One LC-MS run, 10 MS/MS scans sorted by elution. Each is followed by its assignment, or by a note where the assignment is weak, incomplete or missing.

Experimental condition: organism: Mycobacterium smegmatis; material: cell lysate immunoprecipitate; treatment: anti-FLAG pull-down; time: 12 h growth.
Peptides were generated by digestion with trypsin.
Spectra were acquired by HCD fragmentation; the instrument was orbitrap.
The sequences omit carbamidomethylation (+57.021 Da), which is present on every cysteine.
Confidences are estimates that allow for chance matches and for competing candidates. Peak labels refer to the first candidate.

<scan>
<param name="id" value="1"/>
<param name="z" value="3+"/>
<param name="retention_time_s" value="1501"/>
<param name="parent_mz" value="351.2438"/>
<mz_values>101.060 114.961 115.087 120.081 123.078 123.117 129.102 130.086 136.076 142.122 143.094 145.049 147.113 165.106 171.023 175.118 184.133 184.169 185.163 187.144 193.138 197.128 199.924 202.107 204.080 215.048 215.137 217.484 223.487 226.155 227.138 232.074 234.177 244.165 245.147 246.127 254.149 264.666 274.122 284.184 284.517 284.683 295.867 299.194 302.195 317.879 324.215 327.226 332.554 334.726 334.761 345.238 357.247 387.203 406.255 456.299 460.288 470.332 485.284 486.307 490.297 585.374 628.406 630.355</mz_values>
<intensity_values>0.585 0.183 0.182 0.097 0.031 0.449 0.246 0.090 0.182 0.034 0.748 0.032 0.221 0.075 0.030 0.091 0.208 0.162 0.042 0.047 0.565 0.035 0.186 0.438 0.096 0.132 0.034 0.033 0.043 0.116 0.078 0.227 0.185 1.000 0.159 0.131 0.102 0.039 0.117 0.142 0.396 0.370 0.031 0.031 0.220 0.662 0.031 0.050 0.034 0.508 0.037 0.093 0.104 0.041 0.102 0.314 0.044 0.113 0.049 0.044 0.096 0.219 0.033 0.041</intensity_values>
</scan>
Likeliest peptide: none found

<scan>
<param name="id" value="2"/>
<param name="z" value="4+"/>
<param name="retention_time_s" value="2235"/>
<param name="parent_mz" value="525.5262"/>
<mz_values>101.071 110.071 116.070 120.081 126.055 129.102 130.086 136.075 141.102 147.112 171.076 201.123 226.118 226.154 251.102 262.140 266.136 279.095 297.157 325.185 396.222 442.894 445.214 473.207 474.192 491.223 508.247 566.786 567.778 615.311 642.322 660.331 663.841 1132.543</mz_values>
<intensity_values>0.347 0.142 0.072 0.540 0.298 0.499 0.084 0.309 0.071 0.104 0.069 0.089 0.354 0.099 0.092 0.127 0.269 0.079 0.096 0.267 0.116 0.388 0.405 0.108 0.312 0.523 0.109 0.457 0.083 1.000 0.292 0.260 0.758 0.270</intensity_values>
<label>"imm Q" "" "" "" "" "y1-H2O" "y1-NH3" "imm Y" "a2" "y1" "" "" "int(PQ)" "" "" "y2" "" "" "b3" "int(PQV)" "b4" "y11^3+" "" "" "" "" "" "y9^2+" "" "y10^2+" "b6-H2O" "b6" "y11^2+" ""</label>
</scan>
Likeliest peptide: APQVYTIPPPK[+42.0106]EQM[+15.9949]AKDK - 0.65 / APQVYTIPPPKEQM[+15.9949]AK[+42.0106]DK - 0.25
The doubt is over which residue is modified.

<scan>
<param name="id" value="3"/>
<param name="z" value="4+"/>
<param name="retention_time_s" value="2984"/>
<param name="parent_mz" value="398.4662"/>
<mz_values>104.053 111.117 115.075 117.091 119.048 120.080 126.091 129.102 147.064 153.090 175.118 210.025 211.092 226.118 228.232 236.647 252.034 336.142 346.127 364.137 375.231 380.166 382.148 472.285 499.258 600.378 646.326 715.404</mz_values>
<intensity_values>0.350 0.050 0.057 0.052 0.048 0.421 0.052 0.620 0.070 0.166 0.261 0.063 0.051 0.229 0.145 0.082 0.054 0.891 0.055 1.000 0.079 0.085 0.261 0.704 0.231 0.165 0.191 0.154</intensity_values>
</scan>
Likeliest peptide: unknown

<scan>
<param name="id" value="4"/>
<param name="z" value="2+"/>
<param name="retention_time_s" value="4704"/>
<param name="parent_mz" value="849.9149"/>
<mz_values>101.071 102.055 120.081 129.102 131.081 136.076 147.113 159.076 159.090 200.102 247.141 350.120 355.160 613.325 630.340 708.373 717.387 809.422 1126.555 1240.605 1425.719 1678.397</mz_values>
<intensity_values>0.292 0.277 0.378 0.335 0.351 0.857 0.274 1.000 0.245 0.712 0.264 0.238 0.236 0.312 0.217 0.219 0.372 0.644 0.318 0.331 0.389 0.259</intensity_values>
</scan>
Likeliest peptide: no confident match

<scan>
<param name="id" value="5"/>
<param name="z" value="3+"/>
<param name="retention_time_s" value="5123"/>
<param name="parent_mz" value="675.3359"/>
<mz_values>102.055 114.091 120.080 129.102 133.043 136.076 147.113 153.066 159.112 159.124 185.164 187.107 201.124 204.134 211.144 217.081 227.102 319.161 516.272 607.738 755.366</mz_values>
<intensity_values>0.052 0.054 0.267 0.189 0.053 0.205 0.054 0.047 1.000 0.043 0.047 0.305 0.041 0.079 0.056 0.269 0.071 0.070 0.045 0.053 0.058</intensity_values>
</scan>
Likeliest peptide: not identified

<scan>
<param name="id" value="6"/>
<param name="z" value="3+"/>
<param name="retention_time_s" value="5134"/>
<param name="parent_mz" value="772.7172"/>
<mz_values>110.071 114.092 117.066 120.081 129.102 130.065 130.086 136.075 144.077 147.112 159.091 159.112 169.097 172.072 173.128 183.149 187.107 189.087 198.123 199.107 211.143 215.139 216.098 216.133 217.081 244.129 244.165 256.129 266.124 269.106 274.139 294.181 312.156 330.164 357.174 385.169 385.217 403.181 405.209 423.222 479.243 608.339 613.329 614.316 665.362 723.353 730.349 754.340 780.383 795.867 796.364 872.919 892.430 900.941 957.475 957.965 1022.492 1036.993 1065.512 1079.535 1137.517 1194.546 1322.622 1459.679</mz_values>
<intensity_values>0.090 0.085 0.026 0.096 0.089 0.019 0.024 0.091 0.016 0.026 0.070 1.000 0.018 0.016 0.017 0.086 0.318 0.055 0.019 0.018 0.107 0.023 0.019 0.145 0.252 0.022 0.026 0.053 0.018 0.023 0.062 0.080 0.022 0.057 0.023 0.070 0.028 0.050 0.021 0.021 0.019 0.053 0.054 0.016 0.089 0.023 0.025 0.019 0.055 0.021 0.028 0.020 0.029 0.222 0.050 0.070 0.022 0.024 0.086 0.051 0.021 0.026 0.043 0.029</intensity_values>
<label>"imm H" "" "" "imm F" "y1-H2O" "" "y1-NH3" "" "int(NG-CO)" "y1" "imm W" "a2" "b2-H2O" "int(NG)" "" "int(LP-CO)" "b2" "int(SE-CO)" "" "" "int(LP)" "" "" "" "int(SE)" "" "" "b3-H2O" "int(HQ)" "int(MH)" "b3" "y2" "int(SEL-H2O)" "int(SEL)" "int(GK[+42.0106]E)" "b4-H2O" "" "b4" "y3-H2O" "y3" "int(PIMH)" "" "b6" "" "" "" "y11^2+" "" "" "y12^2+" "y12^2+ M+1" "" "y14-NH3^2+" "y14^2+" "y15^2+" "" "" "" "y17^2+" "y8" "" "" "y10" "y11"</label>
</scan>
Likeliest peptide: SVSELPIMHQDW[+15.9949]LNGK[+42.0106]EFK - 0.90
Mods: oxidation on W12 and acetylation on K16 | Mass error: +1.8 ppm | Explained intensity: 78% | Bond coverage: 12 of 18

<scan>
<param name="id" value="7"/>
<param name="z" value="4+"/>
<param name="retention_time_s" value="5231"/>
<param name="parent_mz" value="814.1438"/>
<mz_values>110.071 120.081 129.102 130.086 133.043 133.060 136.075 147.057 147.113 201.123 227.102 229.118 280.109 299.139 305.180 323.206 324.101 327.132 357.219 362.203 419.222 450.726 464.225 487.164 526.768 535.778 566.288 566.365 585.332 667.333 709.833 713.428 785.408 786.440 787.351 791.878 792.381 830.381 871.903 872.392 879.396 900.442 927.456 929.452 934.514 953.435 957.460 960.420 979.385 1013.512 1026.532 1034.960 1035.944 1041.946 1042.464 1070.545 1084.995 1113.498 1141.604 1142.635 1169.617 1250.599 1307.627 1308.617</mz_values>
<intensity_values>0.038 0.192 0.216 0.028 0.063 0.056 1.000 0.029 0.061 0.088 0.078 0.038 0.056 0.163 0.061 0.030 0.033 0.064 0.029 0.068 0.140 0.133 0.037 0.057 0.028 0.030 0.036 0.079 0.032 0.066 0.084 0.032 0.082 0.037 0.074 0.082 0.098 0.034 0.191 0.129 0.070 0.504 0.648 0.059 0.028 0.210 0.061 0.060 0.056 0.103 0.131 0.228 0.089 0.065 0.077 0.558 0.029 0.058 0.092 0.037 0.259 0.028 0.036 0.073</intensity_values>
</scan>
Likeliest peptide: not identified

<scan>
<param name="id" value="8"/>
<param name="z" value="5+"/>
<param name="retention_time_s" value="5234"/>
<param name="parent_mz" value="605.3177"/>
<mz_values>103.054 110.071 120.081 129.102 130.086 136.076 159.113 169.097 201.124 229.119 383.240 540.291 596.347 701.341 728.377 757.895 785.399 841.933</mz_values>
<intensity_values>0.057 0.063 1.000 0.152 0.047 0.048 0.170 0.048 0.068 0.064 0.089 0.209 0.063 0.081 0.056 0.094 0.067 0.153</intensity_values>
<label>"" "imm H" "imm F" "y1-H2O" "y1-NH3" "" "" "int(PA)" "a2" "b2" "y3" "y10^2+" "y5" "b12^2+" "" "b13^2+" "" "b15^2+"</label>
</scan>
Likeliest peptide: LDFVDKPSLRDDIPAFNPGDTINVHVK - 0.90
Mods: none | Mass error: -1.3 ppm | Explained intensity: 84% | Bond coverage: 7 of 26 | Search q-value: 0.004

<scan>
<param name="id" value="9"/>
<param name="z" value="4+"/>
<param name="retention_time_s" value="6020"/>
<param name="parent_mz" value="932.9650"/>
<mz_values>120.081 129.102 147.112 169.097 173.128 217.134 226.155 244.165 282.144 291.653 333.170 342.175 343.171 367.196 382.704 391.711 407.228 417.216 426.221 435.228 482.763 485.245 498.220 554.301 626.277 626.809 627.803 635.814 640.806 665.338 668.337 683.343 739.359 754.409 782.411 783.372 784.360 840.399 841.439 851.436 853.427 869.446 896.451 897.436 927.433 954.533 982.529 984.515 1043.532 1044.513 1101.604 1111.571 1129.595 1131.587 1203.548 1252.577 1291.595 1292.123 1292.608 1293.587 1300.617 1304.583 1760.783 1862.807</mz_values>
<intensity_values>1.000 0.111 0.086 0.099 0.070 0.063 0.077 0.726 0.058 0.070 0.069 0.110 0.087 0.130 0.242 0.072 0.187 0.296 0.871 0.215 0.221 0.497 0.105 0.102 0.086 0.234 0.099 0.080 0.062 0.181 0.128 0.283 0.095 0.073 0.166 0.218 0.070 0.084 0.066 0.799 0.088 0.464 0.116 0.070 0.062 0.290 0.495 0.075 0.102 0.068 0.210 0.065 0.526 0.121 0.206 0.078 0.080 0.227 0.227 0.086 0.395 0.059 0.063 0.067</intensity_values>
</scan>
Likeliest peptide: unknown

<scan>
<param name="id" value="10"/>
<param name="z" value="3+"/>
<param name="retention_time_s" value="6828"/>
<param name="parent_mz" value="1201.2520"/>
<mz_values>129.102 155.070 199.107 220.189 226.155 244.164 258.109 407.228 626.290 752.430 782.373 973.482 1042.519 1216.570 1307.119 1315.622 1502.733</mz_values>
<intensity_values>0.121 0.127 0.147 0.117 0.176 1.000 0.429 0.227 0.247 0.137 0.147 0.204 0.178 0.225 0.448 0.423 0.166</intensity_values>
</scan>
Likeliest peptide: no reliable match